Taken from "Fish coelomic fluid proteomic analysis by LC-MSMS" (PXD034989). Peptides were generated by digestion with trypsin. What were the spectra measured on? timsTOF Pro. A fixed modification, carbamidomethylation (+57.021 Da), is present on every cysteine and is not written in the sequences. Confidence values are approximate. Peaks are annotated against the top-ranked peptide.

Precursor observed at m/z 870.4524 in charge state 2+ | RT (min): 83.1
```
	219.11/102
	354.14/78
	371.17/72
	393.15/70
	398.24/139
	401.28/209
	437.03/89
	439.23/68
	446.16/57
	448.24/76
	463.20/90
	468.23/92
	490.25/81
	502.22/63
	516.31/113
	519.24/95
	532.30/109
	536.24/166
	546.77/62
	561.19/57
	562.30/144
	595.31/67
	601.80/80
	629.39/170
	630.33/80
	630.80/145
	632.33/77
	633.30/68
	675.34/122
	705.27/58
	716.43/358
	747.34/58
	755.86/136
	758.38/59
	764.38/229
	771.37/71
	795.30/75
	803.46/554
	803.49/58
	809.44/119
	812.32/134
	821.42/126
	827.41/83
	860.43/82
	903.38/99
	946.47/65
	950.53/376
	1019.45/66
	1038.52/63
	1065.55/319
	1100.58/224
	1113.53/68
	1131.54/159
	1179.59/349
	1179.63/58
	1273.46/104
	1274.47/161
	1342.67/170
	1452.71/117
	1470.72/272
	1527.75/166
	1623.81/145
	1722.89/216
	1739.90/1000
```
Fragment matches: 401.28 is y3, 516.31 is y4, 629.39 is y5, 716.43 is y6, 803.46 is y7, 950.53 is y8, 1065.55 is y9, 1179.59 is y10, 1342.67 is y11, 1470.72 is y12, 1527.75 is y13, 764.38 is y13++, 398.24 is b4, 675.34 is b6, 1452.71 is b13, 755.86 is y13-NH3++, 1623.81 is y14-NH3, 1739.90 is parent
Plausible peptides:
1) VLGQYNDFSSLDLLR (secure)
Mods: none
Precursor error: +0.7 ppm
Measured neutral mass: 1738.890 Da
Residues whose order the peaks leave open: V1-L2, L14-R15